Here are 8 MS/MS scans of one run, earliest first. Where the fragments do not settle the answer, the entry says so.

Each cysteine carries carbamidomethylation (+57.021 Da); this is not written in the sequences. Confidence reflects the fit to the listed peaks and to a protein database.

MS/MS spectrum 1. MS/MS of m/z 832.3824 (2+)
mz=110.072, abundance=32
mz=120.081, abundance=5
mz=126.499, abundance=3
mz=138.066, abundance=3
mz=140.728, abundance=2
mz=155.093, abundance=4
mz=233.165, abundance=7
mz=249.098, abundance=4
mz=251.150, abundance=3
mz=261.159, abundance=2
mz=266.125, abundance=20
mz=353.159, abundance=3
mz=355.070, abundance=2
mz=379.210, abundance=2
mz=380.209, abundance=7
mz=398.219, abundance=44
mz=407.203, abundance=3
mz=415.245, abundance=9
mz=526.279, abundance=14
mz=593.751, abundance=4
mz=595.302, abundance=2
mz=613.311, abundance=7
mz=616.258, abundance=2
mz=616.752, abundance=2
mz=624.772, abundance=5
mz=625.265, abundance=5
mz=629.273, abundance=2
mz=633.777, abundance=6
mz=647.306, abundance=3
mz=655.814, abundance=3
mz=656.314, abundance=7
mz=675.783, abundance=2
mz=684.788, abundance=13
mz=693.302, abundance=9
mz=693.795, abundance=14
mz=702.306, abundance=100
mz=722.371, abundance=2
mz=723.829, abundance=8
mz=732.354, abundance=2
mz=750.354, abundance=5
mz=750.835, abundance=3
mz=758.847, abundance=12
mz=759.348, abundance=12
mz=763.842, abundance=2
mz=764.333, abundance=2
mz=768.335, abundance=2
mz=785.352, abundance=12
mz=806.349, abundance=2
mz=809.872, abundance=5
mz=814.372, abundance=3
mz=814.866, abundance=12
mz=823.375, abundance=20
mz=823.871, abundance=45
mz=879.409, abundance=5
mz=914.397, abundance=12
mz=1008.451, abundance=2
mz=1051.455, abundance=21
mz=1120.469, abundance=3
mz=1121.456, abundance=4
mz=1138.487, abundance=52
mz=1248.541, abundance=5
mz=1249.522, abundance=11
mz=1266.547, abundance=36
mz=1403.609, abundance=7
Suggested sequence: unidentified

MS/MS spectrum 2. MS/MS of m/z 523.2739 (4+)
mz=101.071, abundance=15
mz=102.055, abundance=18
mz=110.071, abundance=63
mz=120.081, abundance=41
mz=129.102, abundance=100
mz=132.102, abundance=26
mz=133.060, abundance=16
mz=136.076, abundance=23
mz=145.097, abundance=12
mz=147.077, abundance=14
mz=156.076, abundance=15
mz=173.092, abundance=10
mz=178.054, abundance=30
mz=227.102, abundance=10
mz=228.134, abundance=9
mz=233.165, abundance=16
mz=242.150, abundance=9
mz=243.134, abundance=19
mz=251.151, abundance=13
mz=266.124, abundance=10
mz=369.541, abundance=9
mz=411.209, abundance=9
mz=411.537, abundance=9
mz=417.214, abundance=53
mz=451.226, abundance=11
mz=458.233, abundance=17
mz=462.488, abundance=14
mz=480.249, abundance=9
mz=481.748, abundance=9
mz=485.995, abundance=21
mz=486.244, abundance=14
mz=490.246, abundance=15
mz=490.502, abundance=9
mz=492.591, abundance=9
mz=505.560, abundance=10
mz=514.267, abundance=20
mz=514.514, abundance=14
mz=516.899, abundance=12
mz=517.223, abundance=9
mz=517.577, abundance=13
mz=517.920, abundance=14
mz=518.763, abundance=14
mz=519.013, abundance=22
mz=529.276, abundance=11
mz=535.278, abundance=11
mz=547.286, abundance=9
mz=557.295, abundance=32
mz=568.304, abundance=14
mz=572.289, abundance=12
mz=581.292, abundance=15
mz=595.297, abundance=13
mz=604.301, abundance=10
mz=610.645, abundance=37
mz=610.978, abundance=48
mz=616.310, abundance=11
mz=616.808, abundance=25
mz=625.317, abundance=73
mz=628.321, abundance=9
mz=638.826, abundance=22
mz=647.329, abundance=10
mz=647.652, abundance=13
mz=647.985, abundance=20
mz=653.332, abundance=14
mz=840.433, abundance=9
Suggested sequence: no reliable match

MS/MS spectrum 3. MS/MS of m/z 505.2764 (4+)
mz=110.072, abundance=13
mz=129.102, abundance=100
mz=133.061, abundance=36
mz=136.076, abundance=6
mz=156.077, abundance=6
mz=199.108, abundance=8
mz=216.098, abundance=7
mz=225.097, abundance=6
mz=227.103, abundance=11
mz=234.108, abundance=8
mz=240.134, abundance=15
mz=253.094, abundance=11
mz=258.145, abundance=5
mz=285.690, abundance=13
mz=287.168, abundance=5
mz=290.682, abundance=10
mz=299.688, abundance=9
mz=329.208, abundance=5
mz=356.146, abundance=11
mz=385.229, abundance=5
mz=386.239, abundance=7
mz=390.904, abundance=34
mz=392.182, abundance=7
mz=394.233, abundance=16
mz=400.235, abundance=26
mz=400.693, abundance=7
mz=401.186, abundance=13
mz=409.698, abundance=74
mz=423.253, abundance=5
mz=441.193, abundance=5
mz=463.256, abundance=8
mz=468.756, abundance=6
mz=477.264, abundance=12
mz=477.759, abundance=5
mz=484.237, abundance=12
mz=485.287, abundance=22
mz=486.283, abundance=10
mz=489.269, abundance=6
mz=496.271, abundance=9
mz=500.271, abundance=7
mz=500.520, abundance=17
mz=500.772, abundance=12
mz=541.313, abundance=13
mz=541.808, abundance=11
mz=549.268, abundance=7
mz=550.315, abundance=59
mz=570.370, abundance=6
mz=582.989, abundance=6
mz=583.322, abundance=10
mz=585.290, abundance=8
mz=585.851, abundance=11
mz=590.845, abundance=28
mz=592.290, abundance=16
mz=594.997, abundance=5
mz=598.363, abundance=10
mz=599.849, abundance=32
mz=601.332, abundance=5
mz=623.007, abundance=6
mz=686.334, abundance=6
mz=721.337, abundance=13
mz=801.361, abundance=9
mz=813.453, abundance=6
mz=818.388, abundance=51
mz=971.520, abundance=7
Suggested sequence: no peptide assigned

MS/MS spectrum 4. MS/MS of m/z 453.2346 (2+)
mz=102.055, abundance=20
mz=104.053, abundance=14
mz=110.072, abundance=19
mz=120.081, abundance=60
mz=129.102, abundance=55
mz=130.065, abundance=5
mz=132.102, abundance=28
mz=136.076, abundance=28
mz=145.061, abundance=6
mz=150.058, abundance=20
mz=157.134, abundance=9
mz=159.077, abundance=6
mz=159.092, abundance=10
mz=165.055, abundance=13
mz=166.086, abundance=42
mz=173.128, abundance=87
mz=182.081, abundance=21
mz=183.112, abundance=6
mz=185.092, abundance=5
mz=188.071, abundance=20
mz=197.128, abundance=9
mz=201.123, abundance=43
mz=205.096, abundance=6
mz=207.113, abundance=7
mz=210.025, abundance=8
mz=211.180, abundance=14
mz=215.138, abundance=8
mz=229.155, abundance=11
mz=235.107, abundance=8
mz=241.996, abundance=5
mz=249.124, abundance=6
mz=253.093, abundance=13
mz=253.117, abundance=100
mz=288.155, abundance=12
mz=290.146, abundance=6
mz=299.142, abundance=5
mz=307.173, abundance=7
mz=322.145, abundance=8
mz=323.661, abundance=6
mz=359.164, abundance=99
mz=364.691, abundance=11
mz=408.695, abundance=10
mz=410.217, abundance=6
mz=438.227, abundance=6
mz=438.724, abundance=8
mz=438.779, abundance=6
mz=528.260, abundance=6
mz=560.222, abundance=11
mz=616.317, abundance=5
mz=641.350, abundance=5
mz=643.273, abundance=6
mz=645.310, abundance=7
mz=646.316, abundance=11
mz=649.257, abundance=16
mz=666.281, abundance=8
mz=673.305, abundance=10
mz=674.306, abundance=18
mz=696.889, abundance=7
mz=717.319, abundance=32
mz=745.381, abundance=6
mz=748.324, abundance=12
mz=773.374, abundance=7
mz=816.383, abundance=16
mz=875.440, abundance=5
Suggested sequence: unassigned

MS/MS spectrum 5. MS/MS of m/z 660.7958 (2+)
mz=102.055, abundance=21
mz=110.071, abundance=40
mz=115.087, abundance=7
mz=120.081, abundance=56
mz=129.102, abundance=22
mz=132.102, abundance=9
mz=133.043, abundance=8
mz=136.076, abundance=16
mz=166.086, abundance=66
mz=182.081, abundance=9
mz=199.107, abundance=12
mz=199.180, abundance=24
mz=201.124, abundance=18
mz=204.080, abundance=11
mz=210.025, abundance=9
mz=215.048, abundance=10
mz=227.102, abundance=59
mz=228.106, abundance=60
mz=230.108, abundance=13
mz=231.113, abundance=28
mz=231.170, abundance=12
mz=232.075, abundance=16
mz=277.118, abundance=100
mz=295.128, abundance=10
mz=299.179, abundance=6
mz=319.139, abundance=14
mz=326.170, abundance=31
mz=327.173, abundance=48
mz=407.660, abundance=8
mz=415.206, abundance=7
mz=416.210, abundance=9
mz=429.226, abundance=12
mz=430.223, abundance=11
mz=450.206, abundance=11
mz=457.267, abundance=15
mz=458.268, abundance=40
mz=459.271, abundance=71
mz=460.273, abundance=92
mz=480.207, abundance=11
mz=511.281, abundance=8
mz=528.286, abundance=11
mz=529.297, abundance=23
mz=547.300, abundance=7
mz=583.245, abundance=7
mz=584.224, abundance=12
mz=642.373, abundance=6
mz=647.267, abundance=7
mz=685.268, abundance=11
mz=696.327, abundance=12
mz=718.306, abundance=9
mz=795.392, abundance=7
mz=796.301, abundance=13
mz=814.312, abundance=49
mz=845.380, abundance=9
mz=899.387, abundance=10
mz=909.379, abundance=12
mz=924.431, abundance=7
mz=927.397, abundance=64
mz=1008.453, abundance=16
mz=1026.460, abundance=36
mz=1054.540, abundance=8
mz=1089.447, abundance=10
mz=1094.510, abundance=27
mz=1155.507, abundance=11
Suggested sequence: ACSAGHTEIVEF
P(correct): 0.98
Ions assigned: Imm-E = 102.055; Imm-H = 110.071; Imm-F = 120.081; Imm-C(cam) = 133.043; y1 = 166.086; a2 = 204.080; b2 = 232.075; y2-H2O = 277.118; y2 = 295.128; b8(2+) = 407.660; b6 = 584.224; b7 = 685.268; b8-H2O = 796.301; b8 = 814.312; b9-H2O = 909.379; b9 = 927.397; b10-H2O = 1008.453; b10 = 1026.460; b11 = 1155.507

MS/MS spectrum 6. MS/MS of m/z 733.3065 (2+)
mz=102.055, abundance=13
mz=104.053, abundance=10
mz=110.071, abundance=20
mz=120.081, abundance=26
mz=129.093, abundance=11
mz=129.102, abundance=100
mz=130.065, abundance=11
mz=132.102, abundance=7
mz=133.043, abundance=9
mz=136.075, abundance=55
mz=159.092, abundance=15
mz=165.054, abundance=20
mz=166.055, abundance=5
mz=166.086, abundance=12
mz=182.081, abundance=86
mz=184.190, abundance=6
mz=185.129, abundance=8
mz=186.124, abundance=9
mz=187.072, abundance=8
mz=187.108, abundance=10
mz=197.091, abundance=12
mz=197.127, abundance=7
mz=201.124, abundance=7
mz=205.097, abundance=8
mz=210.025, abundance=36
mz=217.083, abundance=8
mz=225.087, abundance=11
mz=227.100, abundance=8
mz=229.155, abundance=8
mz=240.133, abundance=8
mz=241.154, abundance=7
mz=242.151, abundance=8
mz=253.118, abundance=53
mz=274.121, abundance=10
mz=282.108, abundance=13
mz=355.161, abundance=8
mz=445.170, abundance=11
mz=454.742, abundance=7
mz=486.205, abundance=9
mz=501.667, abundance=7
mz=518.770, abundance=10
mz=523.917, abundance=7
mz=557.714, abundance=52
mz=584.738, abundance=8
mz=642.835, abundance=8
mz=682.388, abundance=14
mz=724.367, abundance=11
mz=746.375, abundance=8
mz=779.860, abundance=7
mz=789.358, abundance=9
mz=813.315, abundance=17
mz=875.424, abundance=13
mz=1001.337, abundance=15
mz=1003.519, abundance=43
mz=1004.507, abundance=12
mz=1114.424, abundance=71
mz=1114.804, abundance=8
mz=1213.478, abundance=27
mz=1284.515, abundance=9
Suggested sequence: ICTHGEDWDVAY
P(correct): 0.90
Ions assigned: Imm-E = 102.055; Imm-H = 110.071; Imm-C(cam) = 133.043; Imm-Y = 136.075; Imm-W = 159.092; y1 = 182.081; int(GE) = 187.072; y2 = 253.118; b2 = 274.121; b9(2+) = 557.714; b7 = 813.315; b9 = 1114.424; b10 = 1213.478; b11 = 1284.515

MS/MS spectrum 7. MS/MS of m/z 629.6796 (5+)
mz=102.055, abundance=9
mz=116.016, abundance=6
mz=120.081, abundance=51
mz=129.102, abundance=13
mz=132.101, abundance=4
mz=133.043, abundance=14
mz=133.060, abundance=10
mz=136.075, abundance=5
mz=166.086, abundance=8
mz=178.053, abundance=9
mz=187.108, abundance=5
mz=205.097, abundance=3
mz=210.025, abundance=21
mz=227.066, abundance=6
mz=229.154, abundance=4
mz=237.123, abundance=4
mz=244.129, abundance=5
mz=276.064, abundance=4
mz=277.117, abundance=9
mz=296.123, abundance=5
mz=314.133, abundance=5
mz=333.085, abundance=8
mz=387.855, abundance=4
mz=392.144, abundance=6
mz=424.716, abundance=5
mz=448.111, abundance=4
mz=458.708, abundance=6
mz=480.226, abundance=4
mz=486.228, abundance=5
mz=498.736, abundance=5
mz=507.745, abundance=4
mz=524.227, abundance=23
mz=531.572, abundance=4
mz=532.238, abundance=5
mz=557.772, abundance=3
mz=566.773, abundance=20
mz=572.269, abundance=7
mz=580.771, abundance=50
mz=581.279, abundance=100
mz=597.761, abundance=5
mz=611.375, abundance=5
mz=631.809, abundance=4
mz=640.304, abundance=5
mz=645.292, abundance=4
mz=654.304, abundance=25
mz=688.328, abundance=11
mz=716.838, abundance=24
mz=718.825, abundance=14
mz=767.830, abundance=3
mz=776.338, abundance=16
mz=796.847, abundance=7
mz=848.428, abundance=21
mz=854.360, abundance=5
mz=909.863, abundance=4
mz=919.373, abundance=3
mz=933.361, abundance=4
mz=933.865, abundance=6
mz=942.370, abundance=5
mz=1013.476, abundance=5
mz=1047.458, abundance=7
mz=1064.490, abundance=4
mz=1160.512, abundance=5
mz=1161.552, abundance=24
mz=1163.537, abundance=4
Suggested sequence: no peptide assigned

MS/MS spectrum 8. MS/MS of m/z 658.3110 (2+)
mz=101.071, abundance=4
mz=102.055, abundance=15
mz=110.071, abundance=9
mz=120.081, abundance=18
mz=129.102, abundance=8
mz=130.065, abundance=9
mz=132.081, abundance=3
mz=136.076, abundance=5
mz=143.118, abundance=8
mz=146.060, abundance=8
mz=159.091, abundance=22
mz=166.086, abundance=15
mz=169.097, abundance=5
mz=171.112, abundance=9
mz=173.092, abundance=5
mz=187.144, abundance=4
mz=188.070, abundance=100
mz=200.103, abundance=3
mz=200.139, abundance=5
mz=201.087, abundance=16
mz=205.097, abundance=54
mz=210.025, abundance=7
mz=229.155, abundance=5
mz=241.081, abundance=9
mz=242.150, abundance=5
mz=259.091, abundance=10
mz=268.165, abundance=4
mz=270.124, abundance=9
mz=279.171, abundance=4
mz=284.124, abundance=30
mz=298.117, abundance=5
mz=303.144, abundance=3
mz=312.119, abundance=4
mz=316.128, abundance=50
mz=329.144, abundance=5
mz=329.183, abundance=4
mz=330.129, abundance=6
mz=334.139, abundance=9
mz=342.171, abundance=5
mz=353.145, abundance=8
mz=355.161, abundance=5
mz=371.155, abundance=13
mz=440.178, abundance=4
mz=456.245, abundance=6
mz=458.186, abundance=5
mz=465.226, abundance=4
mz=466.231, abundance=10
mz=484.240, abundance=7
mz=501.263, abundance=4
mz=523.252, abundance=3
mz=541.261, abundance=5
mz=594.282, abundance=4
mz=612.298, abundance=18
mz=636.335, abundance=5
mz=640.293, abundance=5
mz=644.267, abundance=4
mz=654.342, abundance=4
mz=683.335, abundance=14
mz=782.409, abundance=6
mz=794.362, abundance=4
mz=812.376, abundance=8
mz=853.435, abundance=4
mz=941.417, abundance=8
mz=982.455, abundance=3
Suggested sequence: VAPADSIQAEEW
P(correct): 0.99
Ions assigned: Imm-Q = 101.071; Imm-E = 102.055; a2 = 143.118; Imm-W = 159.091; b2 = 171.112; y1 = 205.097; b3 = 268.165; int(PAD) = 284.124; int(AEE-H2O) = 312.119; y2-H2O = 316.128; int(QAE) = 329.144; int(SIQ) = 329.183; int(AEE) = 330.129; y2 = 334.139; int(APAD) = 355.161; int(PADS) = 371.155; int(QAEE) = 458.186; int(PADSI) = 484.240; b6-H2O = 523.252; b6 = 541.261; int(PADSIQ) = 612.298; b7-H2O = 636.335; y5-H2O = 644.267; b7 = 654.342; b8 = 782.409; b9 = 853.435

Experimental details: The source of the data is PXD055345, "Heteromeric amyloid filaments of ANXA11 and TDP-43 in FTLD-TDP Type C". The sample was taken from Homo sapiens. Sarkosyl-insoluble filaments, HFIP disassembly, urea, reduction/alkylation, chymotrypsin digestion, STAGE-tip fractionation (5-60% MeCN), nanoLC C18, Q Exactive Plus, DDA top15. Recorded for this sample: material: prefrontal cortex, sarkosyl-insoluble filament extract; clinical group: FTLD-TDP type C; extract: sarkosyl-insoluble, chymotrypsin digest; fraction: 1. The sample was digested using chymotrypsin. Spectra were recorded on Q Exactive Plus using HCD fragmentation.